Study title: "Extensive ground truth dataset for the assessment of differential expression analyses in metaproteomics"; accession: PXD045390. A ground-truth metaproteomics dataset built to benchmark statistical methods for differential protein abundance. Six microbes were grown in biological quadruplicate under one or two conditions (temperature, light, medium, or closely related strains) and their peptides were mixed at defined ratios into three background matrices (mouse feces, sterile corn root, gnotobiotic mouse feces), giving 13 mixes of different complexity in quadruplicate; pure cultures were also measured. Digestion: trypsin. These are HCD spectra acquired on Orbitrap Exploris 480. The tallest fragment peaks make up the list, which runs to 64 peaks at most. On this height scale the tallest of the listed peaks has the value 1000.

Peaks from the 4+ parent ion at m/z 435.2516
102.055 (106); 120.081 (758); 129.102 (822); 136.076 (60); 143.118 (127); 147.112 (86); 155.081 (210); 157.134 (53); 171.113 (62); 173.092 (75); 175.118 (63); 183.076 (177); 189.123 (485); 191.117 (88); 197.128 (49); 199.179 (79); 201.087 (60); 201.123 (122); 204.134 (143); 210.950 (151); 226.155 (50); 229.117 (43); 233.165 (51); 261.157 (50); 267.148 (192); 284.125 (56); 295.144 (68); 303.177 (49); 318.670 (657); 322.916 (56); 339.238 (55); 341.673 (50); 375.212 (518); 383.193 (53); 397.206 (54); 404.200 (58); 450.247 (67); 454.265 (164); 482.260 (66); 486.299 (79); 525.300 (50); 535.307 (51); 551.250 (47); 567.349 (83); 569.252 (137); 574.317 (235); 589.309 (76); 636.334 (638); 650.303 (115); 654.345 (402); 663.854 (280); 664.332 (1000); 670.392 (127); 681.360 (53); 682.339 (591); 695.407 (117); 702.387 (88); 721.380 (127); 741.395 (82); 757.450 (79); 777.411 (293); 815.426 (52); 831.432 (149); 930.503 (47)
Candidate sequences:
- LGLKPGELVELNRDGK (90%)
Modifications: none
Molecular formula: C76H132N22O24
Theoretical neutral mass: 1736.9785 Da
Mass error: -0.7 ppm
Intensity explained: 19%
Neutral mass: 1736.977 Da
Fragment assignments:
102.055	imm E
129.102	y1-H2O
143.118	a2
147.112	y1
171.113	b2
204.134	y2
589.309	y5
663.854	y12^2
695.407	b7
702.387	y6
831.432	y7
930.503	y8